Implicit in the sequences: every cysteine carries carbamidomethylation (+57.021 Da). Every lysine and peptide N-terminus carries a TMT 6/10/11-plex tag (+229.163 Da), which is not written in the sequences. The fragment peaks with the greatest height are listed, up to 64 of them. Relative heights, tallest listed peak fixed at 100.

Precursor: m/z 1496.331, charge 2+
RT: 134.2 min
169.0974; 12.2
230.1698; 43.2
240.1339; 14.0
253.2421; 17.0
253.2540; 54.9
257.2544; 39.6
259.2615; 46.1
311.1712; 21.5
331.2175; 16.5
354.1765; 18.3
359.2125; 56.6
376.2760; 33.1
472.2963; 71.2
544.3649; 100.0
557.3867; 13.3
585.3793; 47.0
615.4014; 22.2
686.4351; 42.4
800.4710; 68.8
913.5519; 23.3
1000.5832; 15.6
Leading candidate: ELITNISSGVGAAPAGGAPAAAAEAAPAK (fairly high)
Modifications: only the fixed ones
Formula: C125[13C]8H221N33[15N]2O42
Calculated monoisotopic mass: 2990.6442 Da
Bond coverage: 9 of 28
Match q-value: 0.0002
Peak assignments: {"y3": 544.36, "b2": 472.30, "b5": 800.47, "b1": 359.21, "b3": 585.38, "whole tag": 230.17, "y1": 376.28, "b6": 913.55, "y4": 615.40, "AAPA internal": 311.17, "PAGGA internal": 354.18, "a1": 331.22, "b7": 1000.58, "AAP internal": 240.13, "a3": 557.39, "AP internal": 169.10}

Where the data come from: The biological material was derived from Mytilus galloprovincialis. Sample conditions: material: oocytes; multiplexed conditions: seawater control, DMSO 1.5 M, ethylene glycol 1.5 M, each cryoprotectant with flash freezing or monitored slow freezing; fraction: 5. Digestion was done with trypsin. What were the spectra measured on? LTQ Orbitrap Elite.